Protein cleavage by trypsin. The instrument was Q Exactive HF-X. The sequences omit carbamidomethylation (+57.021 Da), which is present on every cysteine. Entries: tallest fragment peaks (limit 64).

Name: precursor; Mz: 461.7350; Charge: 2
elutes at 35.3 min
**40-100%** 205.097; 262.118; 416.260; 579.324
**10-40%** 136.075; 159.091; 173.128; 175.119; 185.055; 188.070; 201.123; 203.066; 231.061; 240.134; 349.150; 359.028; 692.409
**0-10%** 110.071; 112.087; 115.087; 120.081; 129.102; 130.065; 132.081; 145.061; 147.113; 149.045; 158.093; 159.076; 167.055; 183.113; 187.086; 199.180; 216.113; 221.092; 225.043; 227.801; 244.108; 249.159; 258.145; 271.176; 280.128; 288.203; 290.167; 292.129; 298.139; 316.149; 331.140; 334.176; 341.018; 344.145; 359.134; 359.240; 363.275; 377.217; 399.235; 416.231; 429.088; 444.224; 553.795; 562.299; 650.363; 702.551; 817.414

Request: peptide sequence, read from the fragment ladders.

Precursor m/z 461.7350, charge 2+, neutral mass 921.455 Da.

The y-ion series, read from the C-terminus, with a start of 19.018 (water plus a proton):
y1 175.119: +156.101 = R
y2 288.203: +113.084 = L/I
y3 359.240: +71.037 = A
y4 416.260: +57.020 = G
y5 579.324: +163.064 = Y
y6 692.409: +113.085 = L/I
How far from the last y ion to MH+? 230.05 = maybe D + D

b ions in order from the N-terminus, measured from a proton (1.007):
b2 231.061: +230.054 = maybe D + D
b3 344.145: +113.084 = L/I

From these steps alone: {230.054}LYGALR. I and L are not distinguished.

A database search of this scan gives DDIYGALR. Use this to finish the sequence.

DD accounts for the 230.054 gap (calc. 230.054).
Calculated mass 921.456 Da; observed 921.455 Da.

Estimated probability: 0.99
Matched peaks:
y1	175.119
y2	288.203
y3	359.240
y4	416.260
y5	579.324
y5++	290.167
y6	692.409
b2	231.061
b3	344.145
y1-NH3	158.093
y2-NH3	271.176
y4-NH3	399.235
y5-NH3	562.299
a2	203.066
a3	316.149
int. YG	221.092
int. YGA	292.129
int. IYG	334.176
R-NH3 immonium	112.087
Y immonium	136.075